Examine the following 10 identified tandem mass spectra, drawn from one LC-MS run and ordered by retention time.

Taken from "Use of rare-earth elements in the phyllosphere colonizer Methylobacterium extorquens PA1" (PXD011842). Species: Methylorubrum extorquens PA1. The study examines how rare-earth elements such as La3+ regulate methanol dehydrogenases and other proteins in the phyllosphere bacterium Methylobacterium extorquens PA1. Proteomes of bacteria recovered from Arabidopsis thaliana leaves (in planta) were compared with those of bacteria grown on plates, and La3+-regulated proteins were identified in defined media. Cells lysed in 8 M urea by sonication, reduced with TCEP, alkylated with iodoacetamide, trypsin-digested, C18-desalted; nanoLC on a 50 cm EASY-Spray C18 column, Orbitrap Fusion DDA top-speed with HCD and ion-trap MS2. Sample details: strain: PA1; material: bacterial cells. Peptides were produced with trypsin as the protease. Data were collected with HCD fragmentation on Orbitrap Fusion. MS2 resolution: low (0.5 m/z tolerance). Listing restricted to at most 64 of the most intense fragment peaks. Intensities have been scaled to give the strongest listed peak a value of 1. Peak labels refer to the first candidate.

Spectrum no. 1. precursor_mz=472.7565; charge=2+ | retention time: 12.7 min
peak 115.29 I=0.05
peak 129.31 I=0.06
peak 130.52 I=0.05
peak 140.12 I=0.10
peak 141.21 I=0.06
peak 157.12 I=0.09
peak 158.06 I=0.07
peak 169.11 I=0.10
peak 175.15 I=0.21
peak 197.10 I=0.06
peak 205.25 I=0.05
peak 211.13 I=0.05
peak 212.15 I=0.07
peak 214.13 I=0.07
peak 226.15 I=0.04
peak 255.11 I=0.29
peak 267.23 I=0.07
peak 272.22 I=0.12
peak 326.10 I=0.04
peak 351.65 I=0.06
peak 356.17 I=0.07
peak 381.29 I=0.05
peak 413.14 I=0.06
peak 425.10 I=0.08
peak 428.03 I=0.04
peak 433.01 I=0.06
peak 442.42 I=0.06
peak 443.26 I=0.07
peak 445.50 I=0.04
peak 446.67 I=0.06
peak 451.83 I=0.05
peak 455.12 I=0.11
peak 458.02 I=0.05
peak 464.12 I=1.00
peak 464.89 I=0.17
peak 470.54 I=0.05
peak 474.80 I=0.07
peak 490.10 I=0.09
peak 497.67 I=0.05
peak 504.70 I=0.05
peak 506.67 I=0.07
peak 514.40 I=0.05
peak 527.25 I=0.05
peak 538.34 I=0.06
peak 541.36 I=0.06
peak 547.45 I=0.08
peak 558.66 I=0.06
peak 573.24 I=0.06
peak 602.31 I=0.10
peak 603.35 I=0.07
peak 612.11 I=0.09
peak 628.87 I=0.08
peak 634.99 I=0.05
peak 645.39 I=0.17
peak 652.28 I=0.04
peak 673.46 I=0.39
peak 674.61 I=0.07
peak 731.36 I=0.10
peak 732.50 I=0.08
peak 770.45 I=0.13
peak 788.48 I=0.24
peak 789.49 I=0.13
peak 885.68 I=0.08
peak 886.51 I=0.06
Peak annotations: y1 at 175.15; y2 at 272.22; y4 at 490.10; y5 at 547.45; y7 at 731.36; y8 at 788.48; b2 at 214.13; b5 at 455.12; b6 at 602.31; b7 at 673.46; b8 at 770.45; y1-H2O at 157.12; y2-NH3 at 255.11; b2-NH3 at 197.10; b4-NH3 at 381.29; a7 at 645.39; prec-H2O²⁺ at 464.12; b7 M+1 at 674.61; y8 M+1 at 789.49
Top hit: RGPSGFAPR
Probability correct: 99%
Mods: none; Theoretical neutral mass: 943.4988 Da; Precursor error: -0.4 ppm; Stretches of unproven order: P3-S4

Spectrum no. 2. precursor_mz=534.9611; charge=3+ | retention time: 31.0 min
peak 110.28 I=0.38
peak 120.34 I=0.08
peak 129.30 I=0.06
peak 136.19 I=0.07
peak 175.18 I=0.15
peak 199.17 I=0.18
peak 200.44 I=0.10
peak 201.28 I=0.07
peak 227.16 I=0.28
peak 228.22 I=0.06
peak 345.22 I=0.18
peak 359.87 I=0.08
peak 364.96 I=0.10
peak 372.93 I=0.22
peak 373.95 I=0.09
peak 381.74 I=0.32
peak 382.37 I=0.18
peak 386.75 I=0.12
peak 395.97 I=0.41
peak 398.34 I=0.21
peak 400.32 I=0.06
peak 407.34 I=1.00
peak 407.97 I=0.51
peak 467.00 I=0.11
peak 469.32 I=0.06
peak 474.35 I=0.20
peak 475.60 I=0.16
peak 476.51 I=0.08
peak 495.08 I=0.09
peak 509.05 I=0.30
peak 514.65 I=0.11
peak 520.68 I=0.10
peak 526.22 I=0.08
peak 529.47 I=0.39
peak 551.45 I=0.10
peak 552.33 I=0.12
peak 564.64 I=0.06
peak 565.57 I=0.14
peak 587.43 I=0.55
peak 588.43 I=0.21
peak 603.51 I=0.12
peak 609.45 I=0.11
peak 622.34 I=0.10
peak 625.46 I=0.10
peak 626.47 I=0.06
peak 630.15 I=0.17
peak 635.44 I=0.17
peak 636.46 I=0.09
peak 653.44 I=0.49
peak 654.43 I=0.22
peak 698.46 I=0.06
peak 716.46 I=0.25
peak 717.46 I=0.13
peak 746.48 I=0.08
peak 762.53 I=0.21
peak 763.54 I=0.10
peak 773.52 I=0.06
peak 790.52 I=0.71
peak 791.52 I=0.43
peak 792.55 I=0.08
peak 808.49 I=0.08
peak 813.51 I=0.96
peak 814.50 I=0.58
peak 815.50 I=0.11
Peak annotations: y1 at 175.18; y3 at 345.22; y4 at 474.35; y5 at 587.43; y6 at 716.46; y7 at 813.51; y7²⁺ at 407.34; y9²⁺ at 526.22; y11²⁺ at 603.51; b3 at 398.34; b5 at 552.33; b6 at 653.44; b7 at 790.52; b7²⁺ at 395.97; b9²⁺ at 509.05; b10²⁺ at 565.57; b11²⁺ at 630.15; y6-H2O at 698.46; y8-H2O²⁺ at 467.00; b6-H2O at 635.44; b7-NH3 at 773.52; b7-H2O²⁺ at 386.75; a1 at 129.30; a6 at 625.46; imm H at 110.28; y5 M+1 at 588.43; b6-H2O M+1 at 636.46; b6 M+1 at 654.43; y6 M+1 at 717.46; b7 M+1 at 791.52; y7 M+1 at 814.50
Top hit: RLQPGTHPEIEIGR
Probability correct: 99%
Mods: none; Theoretical neutral mass: 1601.8638 Da; Precursor error: -1.4 ppm; Stretches of unproven order: R1-Q3, P4-G5, I12-G13

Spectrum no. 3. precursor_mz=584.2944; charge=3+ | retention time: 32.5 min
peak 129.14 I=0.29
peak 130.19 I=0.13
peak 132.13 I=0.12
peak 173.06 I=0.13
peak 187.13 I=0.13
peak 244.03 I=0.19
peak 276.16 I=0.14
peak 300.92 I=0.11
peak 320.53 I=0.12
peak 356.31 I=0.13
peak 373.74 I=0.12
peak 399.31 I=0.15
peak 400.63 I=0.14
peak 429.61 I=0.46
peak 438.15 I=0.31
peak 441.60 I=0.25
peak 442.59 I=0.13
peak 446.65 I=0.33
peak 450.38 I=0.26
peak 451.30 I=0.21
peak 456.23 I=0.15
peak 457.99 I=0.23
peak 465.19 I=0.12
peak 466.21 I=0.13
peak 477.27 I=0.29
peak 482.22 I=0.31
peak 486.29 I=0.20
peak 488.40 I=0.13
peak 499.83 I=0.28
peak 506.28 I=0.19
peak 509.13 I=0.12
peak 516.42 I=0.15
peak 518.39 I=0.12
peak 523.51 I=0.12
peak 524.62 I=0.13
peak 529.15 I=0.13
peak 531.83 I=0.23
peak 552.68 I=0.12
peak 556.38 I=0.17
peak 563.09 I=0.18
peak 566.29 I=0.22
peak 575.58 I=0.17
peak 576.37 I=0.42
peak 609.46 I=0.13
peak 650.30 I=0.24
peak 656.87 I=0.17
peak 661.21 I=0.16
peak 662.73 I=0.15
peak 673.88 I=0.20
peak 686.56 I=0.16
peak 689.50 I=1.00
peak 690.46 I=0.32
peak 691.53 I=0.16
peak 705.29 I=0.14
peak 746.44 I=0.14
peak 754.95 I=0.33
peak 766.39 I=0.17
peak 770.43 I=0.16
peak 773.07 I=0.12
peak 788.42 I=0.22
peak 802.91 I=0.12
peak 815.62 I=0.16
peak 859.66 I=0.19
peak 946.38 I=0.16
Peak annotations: y2 at 276.16; y5 at 576.37; y6 at 689.50; y7 at 788.42; y14²⁺ at 754.95; b8²⁺ at 446.65; b9²⁺ at 482.22; b10²⁺ at 531.83; y4 or b4 at 477.27; y6 M+1 at 690.46
Top hit: NQHPPGNM[Oxidation]AVLVNSTR
Probability correct: 95%
Mods: oxidation on M8; Theoretical neutral mass: 1749.8581 Da; Precursor error: +1.9 ppm; Stretches of unproven order: N1-Q2, H3-M8, V12-S14, T15-R16

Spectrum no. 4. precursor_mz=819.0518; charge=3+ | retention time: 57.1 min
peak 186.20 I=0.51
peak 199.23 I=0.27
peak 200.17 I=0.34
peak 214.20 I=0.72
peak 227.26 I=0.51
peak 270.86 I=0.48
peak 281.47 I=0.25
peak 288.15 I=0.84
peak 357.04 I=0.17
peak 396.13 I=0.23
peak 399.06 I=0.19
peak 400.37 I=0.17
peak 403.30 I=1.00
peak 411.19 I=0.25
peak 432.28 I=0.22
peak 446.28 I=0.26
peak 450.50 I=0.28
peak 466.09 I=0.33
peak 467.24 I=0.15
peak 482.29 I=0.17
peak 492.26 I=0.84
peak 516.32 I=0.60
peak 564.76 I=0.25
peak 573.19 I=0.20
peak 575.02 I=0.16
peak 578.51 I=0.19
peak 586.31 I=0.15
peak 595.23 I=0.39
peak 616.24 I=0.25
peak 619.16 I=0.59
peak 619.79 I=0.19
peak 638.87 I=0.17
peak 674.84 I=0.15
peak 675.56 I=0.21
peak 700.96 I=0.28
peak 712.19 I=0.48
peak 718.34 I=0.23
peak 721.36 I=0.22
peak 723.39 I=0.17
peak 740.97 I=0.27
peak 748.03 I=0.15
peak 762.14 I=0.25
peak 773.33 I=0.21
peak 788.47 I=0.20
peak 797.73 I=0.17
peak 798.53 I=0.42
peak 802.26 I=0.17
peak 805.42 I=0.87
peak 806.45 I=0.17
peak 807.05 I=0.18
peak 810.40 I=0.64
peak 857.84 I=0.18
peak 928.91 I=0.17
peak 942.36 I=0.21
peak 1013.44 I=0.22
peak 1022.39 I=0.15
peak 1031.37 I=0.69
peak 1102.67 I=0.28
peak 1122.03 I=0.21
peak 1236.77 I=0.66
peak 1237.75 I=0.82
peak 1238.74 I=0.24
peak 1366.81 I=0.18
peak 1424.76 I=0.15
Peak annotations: y4 at 492.26; y7 at 805.42; y7²⁺ at 403.30; y9²⁺ at 516.32; y10 at 1102.67; y16²⁺ at 857.84; y18²⁺ at 942.36; b2 at 200.17; b7 at 573.19; b14²⁺ at 619.79; b16 at 1424.76; y2-H2O at 214.20; y9-H2O at 1013.44; b9-H2O at 723.39; y9 or b22²⁺ at 1031.37; y7 M+1 at 806.45
Top hit: AQAGSSAPAPLSEADAPEPTDPYGR
Probability correct: 90%
Mods: none; Theoretical neutral mass: 2454.1299 Da; Precursor error: +1.5 ppm; Stretches of unproven order: A1-Q2, A3-A7, P8-A9, P10-A14, P17-E18, P19-D21, P22-R25

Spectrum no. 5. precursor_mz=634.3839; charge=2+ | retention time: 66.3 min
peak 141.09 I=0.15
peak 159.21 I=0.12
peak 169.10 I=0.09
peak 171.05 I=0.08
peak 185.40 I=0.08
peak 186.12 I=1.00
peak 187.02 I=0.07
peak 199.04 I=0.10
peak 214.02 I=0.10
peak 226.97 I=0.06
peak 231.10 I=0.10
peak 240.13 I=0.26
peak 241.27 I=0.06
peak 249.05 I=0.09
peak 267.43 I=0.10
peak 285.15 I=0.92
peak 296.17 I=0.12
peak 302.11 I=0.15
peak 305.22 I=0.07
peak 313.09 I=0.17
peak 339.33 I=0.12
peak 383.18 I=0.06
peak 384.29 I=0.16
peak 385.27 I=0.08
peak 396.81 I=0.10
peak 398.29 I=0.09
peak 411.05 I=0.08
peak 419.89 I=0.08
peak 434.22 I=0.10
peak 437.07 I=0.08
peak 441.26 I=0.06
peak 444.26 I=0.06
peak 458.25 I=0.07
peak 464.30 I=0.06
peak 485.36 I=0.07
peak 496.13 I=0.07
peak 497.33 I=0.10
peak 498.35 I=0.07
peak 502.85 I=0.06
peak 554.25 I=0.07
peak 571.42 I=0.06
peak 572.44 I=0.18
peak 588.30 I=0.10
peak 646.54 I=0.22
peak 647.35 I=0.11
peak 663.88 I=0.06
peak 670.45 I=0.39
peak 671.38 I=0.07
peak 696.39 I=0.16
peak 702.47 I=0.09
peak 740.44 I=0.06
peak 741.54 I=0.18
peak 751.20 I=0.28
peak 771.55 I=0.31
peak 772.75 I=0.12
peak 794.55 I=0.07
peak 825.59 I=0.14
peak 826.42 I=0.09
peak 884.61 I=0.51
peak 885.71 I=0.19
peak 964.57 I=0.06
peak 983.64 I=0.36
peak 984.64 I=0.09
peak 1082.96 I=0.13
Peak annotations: y4 at 444.26; y6 at 670.45; y7 at 771.55; y8 at 884.61; y9 at 983.64; b2 at 186.12; b3 at 285.15; b4 at 384.29; b5 at 497.33; b2-NH3 at 169.10; y6 M+1 at 671.38; y8 M+1 at 885.71; y9 M+1 at 984.64
Top hit: ANVVITPELALK
Probability correct: 99%
Mods: none; Theoretical neutral mass: 1266.7547 Da; Precursor error: -1.2 ppm; Stretches of unproven order: A1-N2, P7-E8, L9-K12

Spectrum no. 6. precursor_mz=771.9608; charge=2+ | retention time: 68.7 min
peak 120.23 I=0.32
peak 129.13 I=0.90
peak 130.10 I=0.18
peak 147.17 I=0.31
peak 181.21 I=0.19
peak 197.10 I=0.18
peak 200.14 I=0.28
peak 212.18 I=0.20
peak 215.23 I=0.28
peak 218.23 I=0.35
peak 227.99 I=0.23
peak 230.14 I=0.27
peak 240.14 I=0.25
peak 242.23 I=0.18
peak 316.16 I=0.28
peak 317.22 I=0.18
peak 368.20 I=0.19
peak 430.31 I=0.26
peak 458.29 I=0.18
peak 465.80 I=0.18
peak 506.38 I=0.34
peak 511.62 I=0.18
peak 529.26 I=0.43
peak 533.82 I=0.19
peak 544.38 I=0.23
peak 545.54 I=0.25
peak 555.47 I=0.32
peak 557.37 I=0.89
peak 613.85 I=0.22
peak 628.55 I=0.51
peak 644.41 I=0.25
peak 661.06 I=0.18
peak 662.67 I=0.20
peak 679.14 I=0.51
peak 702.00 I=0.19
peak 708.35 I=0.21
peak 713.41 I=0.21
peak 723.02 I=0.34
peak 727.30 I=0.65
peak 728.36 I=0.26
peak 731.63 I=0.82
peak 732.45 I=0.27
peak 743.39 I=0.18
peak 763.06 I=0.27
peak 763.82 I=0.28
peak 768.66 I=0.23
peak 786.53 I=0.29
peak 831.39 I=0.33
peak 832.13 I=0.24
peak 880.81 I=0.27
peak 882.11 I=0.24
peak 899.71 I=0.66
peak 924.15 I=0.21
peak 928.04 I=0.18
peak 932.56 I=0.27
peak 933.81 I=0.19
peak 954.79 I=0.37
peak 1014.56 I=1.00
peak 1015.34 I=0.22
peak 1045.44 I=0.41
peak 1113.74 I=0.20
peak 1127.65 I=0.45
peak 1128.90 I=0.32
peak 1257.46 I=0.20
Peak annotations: y1 at 147.17; y2 at 218.23; y4 at 430.31; y5 at 544.38; y7 at 786.53; y8 at 899.71; y9 at 1014.56; y10 at 1127.65; y11²⁺ at 628.55; y12²⁺ at 679.14; b5 at 529.26; b6 at 644.41; b10 at 1113.74; b10²⁺ at 557.37; y1-H2O at 129.13; y2-H2O at 200.14; prec-H2O²⁺ at 763.06; prec-NH3²⁺ at 763.82
Top hit: VSTKIDLLENLVAK
Probability correct: 99%
Mods: none; Theoretical neutral mass: 1541.9029 Da; Precursor error: +2.7 ppm; Stretches of unproven order: V1-S2, L8-E9, L11-V12

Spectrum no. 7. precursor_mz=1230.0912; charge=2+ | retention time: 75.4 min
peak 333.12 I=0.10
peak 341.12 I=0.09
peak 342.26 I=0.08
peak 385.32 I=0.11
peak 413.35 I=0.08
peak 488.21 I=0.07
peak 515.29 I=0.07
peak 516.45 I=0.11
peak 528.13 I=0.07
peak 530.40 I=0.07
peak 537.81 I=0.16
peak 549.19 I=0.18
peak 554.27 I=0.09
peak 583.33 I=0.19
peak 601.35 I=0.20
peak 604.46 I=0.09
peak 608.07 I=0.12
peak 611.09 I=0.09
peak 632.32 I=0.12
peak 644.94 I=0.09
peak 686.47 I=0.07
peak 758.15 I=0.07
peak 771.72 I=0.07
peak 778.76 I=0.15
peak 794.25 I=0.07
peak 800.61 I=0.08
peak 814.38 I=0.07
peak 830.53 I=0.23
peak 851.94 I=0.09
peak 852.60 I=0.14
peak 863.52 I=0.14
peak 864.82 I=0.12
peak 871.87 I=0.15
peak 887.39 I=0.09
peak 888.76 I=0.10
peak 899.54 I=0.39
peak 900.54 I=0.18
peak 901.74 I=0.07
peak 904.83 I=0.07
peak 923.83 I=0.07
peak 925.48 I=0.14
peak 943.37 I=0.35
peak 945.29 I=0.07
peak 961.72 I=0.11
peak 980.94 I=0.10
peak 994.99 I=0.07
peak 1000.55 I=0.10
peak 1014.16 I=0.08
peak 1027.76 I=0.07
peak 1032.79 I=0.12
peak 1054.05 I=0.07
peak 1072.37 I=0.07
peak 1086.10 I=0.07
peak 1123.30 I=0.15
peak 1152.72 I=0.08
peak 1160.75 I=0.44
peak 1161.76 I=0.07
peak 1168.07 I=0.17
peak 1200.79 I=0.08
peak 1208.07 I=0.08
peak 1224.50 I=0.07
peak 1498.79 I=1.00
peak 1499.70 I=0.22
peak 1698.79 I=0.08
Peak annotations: y4 at 549.19; y8 at 899.54; y9 at 1000.55; y10 at 1160.75; y14 at 1498.79; y16 at 1698.79; b5 at 530.40; b6 at 601.35; b9 at 961.72; b6-H2O at 583.33; b8-H2O at 830.53; b9-H2O at 943.37; a12 at 1200.79; y8 M+1 at 900.54; y10 M+1 at 1161.76; y14 M+1 at 1499.70
Top hit: IGEETAC[Carbamidomethyl]SLPGIAC[Carbamidomethyl]TPGPVTC[Carbamidomethyl]LR
Probability correct: 90%
Mods: carbamidomethylation on C7, carbamidomethylation on C14 and carbamidomethylation on C21; Theoretical neutral mass: 2458.1655 Da; Precursor error: +1.0 ppm; Stretches of unproven order: I1-T5, S8-L9, P10-A13, P16-V19, T20-R23

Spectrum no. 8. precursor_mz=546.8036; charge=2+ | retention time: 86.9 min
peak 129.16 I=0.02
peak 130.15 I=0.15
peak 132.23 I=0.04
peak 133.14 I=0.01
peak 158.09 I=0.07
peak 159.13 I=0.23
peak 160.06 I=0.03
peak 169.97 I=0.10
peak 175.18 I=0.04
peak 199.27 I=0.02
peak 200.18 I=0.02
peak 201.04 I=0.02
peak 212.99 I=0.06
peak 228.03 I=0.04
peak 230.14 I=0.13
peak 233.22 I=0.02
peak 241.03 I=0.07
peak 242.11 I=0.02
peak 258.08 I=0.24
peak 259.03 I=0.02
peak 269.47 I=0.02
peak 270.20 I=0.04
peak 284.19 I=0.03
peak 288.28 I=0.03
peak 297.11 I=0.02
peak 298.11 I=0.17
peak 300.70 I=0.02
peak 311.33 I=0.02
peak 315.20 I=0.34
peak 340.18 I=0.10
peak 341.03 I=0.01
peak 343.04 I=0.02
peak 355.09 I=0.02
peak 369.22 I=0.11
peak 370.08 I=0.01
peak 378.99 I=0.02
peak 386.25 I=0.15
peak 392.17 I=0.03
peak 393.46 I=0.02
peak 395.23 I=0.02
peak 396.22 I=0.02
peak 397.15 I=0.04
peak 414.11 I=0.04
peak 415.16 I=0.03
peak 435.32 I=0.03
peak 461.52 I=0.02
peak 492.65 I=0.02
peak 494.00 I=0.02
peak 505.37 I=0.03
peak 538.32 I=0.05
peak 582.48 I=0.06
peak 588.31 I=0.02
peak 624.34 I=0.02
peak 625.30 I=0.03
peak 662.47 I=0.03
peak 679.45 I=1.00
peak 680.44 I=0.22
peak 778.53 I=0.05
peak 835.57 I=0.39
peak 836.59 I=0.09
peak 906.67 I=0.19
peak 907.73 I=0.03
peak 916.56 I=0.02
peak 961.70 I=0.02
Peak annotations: y1 at 175.18; y2 at 288.28; y3 at 435.32; y4 at 582.48; y5 at 679.45; y5²⁺ at 340.18; y6 at 778.53; y7 at 835.57; y8 at 906.67; b2 at 258.08; b3 at 315.20; b4 at 414.11; y1-NH3 at 158.09; y2-H2O at 270.20; y5-NH3 at 662.47; b3-NH3 at 298.11; b4-H2O at 396.22; a2 at 230.14; a4 at 386.25; y5 M+1 at 680.44; y7 M+1 at 836.59; y8 M+1 at 907.73
Top hit: WAGVPFFLR
Probability correct: 99%
Mods: none; Theoretical neutral mass: 1091.5916 Da; Precursor error: +0.9 ppm; Stretches of unproven order: none

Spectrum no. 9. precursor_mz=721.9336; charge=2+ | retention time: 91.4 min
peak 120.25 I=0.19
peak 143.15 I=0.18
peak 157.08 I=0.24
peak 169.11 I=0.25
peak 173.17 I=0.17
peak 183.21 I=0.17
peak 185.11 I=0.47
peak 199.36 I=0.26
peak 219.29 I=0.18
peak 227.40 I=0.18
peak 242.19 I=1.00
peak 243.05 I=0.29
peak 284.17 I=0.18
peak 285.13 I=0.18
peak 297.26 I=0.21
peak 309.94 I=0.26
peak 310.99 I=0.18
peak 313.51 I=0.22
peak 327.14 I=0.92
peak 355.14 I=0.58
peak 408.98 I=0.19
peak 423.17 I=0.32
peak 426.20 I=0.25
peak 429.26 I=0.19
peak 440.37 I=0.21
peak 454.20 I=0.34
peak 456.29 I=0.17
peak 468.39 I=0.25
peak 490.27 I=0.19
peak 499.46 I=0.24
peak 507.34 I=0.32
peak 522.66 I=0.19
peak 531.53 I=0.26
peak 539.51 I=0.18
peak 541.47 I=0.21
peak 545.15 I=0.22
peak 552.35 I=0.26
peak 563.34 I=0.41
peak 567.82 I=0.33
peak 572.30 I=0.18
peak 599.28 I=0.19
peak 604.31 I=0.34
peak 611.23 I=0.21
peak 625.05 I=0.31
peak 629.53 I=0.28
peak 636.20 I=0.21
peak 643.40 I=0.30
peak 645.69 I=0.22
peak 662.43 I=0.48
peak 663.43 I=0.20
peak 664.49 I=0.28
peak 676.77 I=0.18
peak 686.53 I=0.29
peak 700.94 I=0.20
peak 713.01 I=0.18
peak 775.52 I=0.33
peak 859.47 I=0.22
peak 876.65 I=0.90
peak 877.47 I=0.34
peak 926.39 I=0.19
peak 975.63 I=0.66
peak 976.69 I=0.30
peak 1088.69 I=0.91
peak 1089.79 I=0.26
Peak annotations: y5 at 563.34; y6 at 662.43; y7 at 775.52; y8 at 876.65; y9 at 975.63; y10 at 1088.69; b2 at 185.11; b3 at 242.19; b5 at 468.39; y8-NH3 at 859.47; a5 at 440.37; a6 at 539.51; y1-H2O or a2 at 157.08; prec-H2O²⁺ at 713.01; y6 M+1 at 663.43; y8 M+1 at 877.47; y9 M+1 at 976.69; y10 M+1 at 1089.79
Top hit: IAGILVTLVESTAR
Probability correct: 99%
Mods: none; Theoretical neutral mass: 1441.8504 Da; Precursor error: +1.5 ppm; Stretches of unproven order: I1-A2, E10-R14

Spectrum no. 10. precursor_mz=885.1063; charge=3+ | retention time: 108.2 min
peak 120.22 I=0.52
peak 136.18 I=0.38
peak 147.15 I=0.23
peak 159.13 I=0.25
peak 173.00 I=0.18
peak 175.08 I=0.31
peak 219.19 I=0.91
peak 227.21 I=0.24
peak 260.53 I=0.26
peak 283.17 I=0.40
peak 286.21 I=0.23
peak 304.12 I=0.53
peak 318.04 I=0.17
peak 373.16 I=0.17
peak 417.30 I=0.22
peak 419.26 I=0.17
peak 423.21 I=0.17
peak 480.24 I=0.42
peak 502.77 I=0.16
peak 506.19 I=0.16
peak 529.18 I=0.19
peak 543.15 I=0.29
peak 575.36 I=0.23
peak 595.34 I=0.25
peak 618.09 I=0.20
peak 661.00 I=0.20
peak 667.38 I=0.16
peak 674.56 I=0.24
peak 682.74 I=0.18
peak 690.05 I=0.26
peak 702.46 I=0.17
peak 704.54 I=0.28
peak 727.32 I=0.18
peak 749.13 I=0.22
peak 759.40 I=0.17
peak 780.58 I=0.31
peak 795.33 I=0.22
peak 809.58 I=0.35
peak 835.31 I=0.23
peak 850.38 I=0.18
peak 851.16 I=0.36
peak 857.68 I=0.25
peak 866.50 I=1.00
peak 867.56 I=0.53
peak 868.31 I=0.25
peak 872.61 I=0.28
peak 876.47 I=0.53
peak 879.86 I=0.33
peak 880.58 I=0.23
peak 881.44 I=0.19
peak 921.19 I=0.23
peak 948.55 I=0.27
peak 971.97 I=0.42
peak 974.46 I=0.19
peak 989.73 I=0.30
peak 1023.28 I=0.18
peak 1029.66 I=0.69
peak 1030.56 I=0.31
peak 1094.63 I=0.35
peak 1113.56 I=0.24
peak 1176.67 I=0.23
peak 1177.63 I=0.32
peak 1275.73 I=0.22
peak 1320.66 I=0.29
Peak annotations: y1 at 147.15; y3 at 423.21; y4 at 480.24; y5 at 595.34; y7 at 809.58; y8 at 866.50; y9 at 1029.66; y10 at 1176.67; y11 at 1275.73; b2 at 219.19; b8 at 850.38; b14²⁺ at 690.05; imm F at 120.22; imm Y at 136.18; imm W at 159.13; y8 M+1 at 867.56; y9 M+1 at 1030.56
Top hit: FAVWGGTMATAGDLVFYGTLDGYLK
Probability correct: 99%
Mods: none; Theoretical neutral mass: 2652.2934 Da; Precursor error: +1.4 ppm; Stretches of unproven order: F1-A2, V3-M8, A9-L14, T19-L20, Y23-L24